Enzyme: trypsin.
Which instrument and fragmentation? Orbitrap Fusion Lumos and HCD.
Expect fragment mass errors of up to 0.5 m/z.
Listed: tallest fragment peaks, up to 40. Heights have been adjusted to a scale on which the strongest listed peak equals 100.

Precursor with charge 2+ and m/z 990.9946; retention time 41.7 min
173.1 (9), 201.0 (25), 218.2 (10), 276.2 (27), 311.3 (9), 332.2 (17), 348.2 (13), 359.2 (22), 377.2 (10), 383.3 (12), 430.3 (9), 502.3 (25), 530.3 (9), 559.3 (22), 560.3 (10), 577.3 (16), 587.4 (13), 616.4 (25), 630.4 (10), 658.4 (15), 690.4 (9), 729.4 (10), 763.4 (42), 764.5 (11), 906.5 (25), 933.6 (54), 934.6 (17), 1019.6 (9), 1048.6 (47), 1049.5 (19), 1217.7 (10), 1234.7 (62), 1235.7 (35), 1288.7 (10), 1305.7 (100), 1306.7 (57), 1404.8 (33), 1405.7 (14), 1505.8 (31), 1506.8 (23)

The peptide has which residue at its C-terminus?
K, lysine.

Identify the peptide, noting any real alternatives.
AEFQTVAWDGIFNGLNAK
Estimated probability: 0.99

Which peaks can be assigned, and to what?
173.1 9 a2
201.0 25 b2
218.2 10 y2
276.2 27 ?
311.3 9 ?
332.2 17 y3
348.2 13 b3
359.2 22 ?
377.2 10 ?
383.3 12 ?
430.3 9 ?
502.3 25 y5
530.3 9 ?
559.3 22 b5-18
560.3 10 ?
577.3 16 b5
587.4 13 ?
616.4 25 y6
630.4 10 ?
658.4 15 b6-18
690.4 9 ?
729.4 10 b7-18
763.4 42 y7
764.5 11 y7 13C
906.5 25 ?
933.6 54 y9
934.6 17 y9 13C
1019.6 9 ?
1048.6 47 y10
1049.5 19 y10 13C
1217.7 10 y11-17
1234.7 62 y11
1235.7 35 y11 13C
1288.7 10 y12-17
1305.7 100 y12
1306.7 57 y12 13C
1404.8 33 y13
1405.7 14 y13 13C
1505.8 31 y14
1506.8 23 y14 13C

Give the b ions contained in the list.
b2, b3 and b5.

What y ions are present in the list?
y2, y3, y5, y6, y7, y9, y10, y11, y12, y13 and y14.

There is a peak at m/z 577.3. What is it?
For m/z 577.3, the assignment is b5: the first 5 residues (AEFQT), charge 1+.

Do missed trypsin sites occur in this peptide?
There are none.